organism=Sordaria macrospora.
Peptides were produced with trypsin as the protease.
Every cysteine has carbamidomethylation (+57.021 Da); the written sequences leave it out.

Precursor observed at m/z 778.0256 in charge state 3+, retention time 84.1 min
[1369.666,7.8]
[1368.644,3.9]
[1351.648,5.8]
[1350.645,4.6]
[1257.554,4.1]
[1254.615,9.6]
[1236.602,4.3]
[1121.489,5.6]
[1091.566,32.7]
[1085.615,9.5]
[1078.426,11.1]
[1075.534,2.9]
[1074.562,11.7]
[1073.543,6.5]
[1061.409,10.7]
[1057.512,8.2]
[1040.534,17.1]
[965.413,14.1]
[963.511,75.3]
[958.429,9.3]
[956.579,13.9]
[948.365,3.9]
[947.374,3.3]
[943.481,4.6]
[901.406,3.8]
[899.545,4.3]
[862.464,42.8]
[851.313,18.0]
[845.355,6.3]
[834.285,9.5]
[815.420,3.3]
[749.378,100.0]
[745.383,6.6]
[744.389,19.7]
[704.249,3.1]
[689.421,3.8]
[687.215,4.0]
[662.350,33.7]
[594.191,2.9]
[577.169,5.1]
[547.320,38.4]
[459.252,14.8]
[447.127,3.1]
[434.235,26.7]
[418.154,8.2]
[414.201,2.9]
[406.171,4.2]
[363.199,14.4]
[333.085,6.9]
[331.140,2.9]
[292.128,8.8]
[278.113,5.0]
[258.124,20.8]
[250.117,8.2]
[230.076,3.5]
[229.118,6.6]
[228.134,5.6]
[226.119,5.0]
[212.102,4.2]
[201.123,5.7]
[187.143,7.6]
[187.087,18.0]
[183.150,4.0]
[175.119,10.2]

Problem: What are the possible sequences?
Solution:
* AWCGDNFLNYQTLSDIASTR: 99%

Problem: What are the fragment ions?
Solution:
m/z 175.119: y1
m/z 201.123: internal-LS
m/z 228.134: internal-LN
m/z 229.118: internal-DI
m/z 230.076: internal-DN
m/z 250.117: internal-NY-CO
m/z 258.124: b2
m/z 278.113: internal-NY
m/z 292.128: internal-YQ
m/z 333.085: internal-CGD
m/z 363.199: y3
m/z 406.171: internal-NYQ
m/z 418.154: b3
m/z 434.235: y4
m/z 447.127: internal-CGDN
m/z 547.320: y5
m/z 662.350: y6
m/z 687.215: b6-NH3
m/z 704.249: b6
m/z 749.378: y7
m/z 834.285: b7-NH3
m/z 851.313: b7
m/z 862.464: y8
m/z 947.374: b8-NH3
m/z 963.511: y9
m/z 1061.409: b9-NH3
m/z 1091.566: y10
m/z 1351.648: y12-NH3